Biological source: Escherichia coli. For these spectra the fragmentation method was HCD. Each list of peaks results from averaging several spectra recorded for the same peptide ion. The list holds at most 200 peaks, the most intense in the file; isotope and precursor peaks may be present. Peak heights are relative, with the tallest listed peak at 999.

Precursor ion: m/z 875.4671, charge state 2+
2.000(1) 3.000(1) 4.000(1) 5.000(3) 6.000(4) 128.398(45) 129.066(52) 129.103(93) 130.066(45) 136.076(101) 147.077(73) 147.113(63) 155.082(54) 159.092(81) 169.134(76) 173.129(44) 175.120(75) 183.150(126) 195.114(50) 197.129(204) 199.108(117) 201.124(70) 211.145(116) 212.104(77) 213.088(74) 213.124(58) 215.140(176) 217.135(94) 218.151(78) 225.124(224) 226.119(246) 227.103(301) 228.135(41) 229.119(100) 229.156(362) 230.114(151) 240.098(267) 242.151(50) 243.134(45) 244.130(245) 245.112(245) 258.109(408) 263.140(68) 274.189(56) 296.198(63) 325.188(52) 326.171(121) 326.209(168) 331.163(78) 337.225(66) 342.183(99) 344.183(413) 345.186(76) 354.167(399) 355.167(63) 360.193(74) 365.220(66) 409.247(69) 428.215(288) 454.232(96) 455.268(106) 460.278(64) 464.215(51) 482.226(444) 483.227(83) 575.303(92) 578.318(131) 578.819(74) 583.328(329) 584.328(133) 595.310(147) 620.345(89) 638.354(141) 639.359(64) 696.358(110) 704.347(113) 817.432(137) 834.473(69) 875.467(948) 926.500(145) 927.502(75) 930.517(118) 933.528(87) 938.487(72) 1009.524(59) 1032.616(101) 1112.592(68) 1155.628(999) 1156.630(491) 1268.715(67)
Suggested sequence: E(-18.01)LEQLPQLLEDLEAK
How sure: high, 99%
Mods: cyclisation to pyroglutamate on E1; Elemental formula: C78H128N18O27; Calculated mass: 1748.9196 Da; Intensity explained: 43%; Bonds covered: 11 of 14; Source protein: ATP-binding protein Uup (uup, P43672); Taxon: Escherichia coli
Peak annotations: 129.103 is y1-H2O | 147.113 is y1 | 197.129 is a2 | 201.124 is y2-NH3 | 218.151 is y2 | 225.124 is b2 | 326.171 is a3 | 354.167 is b3 | 355.167 is b3 iso1 | 454.232 is a4 | 460.278 is y4 | 464.215 is b4-H2O | 482.226 is b4 | 483.227 is b4 iso1 | 575.303 is y5 | 578.318 is y10++ | 578.819 is y10++ iso1 | 595.310 is b5 | 696.358 is internal PQLLED | 704.347 is y6 | 817.432 is y7 | 875.467 is p++ | 930.517 is y8 | 1155.628 is y10 | 1156.630 is y10 iso1 | 1268.715 is y11